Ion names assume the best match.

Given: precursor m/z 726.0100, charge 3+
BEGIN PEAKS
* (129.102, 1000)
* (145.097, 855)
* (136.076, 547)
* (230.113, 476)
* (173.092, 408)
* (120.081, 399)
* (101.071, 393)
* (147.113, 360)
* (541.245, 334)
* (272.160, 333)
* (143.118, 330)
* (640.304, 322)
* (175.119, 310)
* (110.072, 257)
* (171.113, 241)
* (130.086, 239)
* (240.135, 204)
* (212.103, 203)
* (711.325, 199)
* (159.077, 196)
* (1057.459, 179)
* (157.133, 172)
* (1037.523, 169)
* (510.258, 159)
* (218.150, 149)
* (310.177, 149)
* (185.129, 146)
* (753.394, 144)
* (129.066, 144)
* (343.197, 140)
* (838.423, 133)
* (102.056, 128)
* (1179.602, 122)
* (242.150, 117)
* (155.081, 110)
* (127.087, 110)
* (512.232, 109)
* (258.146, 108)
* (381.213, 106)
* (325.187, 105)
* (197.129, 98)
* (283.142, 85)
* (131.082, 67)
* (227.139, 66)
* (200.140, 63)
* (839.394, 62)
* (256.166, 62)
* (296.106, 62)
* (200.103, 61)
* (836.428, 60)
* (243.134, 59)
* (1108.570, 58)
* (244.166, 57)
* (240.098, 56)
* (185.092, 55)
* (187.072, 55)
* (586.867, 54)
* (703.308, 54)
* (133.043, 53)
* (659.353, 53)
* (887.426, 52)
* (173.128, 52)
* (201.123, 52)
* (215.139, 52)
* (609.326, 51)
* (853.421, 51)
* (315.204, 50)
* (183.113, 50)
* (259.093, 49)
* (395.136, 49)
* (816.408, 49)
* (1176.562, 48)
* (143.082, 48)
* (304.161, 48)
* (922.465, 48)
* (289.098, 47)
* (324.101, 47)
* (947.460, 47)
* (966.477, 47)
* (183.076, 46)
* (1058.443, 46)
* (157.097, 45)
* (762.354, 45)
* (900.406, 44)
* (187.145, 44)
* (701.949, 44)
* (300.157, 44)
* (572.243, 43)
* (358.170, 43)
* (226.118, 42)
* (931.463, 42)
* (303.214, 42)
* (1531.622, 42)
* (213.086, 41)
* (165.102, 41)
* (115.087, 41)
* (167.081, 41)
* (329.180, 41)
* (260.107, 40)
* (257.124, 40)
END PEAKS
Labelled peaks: y1 at 147.113; y2 at 218.150; y3 at 381.213; y4 at 541.245; y6 at 753.394; b2 at 173.092; b3 at 230.113; b4 at 343.197; b8 at 816.408; y1-H2O at 129.102; y1-NH3 at 130.086; y2-H2O at 200.140; y2-NH3 at 201.123; y7-CH4SO at 836.428; b2-H2O at 155.081; b3-H2O at 212.103; b4-H2O at 325.187; b13-H2O(2+) at 703.308; a2 at 145.097; a4 at 315.204; int. AGL at 242.150; int. GLE at 300.157; int. C[+57.0215]YA at 395.136; immonium Q at 101.071; immonium E at 102.056; immonium C(cam) at 133.043; immonium Y at 136.076
Assignment: TAGLEEKSTAC[+57.0215]QM[+15.9949]LVC[+57.0215]YAK
Confidence in the match: high
Calculated mass: 2175.0010 Da | Precursor mass error: +3.3 ppm | Share of listed intensity explained: 47% | Bonds covered: 9 of 18 | From protein: Importin-5 (IPO5, O00410) | Location: 672-690 | Organism: Homo sapiens | Order not shown by the fragments: T1-A2, E5-S8, T9-M13, L14-V15

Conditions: This sample is of Homo sapiens origin. Sample conditions: material: primary fibroblasts; treatment: interleukin 1-beta; extract: cytoplasmic fraction; method: Q Exactive, data-dependent, label-free. The digesting enzyme was trypsin. Spectra were acquired by HCD fragmentation.